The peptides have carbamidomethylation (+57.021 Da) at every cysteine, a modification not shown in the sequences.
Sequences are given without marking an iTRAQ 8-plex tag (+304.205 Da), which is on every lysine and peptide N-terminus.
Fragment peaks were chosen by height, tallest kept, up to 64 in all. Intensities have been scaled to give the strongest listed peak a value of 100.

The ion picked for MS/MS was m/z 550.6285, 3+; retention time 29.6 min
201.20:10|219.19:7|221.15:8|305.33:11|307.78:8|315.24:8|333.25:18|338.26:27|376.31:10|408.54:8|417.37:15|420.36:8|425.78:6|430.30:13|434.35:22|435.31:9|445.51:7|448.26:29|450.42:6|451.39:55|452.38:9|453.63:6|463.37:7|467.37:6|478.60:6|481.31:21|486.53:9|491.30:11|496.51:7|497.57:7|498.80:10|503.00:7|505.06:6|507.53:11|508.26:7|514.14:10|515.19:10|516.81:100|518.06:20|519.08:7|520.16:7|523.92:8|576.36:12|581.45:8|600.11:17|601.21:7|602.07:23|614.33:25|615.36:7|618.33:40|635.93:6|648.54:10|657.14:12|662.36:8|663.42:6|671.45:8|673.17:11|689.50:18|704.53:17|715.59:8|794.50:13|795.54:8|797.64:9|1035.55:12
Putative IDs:
1. ASIQEQAAVDGTR (99%)
Modifications: only the fixed ones
Elemental formula: C61[13C]7H116N21[15N]O25
Mass error: -3.1 ppm
Matched intensity: 37%
Observed mass: 1648.864 Da
Stretches of unproven order: E5-Q6, A8-V9, G11-R13
Peak annotations: 516.81 b7++, 618.33 y6, 448.26 y4, 602.07 b9++, 481.31 b6++, 333.25 y3, 689.50 y7, 704.53 b4, 430.30 y4-H2O, 576.36 b3, 376.31 b1, 315.24 y3-H2O, 463.37 b2

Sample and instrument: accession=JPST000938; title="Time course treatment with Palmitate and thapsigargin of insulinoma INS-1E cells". Biological source: Rattus rattus. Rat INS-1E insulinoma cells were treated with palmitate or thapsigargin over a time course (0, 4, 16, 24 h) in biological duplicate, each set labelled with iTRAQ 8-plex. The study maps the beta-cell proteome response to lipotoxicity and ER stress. Sample details: material: INS-1E insulinoma cells; strain: INS-1E. Protease: trypsin. The measurements used LTQ Orbitrap Velos as the mass spectrometer and CID for fragmentation. Fragment masses are of low resolution, good to about 0.5 m/z.